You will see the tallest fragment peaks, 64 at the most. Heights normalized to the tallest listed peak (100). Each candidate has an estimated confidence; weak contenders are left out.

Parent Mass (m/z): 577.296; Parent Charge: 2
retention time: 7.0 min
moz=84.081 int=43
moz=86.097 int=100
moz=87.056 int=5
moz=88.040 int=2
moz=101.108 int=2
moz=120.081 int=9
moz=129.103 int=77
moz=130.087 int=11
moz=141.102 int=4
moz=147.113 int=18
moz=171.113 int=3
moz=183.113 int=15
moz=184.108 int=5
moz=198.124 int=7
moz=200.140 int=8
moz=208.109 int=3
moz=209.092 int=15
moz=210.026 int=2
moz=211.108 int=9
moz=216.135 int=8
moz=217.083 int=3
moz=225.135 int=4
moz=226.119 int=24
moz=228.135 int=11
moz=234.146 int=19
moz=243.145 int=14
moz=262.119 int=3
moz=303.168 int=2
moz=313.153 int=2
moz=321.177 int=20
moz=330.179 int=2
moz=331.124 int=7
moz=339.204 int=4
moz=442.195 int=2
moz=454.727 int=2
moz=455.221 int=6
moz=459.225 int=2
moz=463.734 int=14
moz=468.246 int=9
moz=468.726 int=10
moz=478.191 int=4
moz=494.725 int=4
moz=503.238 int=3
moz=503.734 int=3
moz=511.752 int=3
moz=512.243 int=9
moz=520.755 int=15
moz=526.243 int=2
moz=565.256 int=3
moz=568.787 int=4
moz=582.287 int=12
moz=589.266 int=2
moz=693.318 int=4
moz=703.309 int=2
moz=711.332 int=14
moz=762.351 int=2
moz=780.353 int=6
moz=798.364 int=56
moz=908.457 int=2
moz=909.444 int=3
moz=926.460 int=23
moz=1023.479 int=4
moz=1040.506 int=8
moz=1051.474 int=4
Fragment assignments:
* 147.113 = y1+
* 234.146 = y2+
* 321.177 = y3+
* 468.246 = y4+
* 582.287 = y5+
* 711.332 = y6+
* 798.364 = y7+
* 926.460 = y8+
* 463.734 = y8++
* 1040.506 = y9+
* 520.755 = y9++
* 228.135 = b2+
* 129.103 = y1-H2O+
* 130.087 = y1-NH3+
* 216.135 = y2-H2O+
* 303.168 = y3-H2O+
* 693.318 = y6-H2O+
* 780.353 = y7-H2O+
* 908.457 = y8-H2O+
* 454.727 = y8-H2O++
* 455.221 = y8-NH3++
* 1023.479 = y9-NH3+
* 511.752 = y9-H2O++
* 512.243 = y9-NH3++
* 211.108 = b2-NH3+
* 339.204 = b3-NH3+
* 200.140 = a2+
* 568.787 = parent-NH3++
* 217.083 = int(SE)
* 243.145 = int(NK)
* 262.119 = int(NF)
* 330.179 = int(NKS)
* 331.124 = int(SEN)
* 478.191 = int(SENF)
* 84.081 = immonium K-NH3
* 86.097 = immonium L/I
* 87.056 = immonium N
* 101.108 = immonium K
* 120.081 = immonium F
Candidate sequences:
* INKSENFSSK 0.99
PTMs: none | Molecular formula: C49H80N14O18 | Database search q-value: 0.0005 | Residues the ladder does not order: none

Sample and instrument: Digested with trypsin. Fragment spectra were generated by HCD and measured on Q Exactive HF.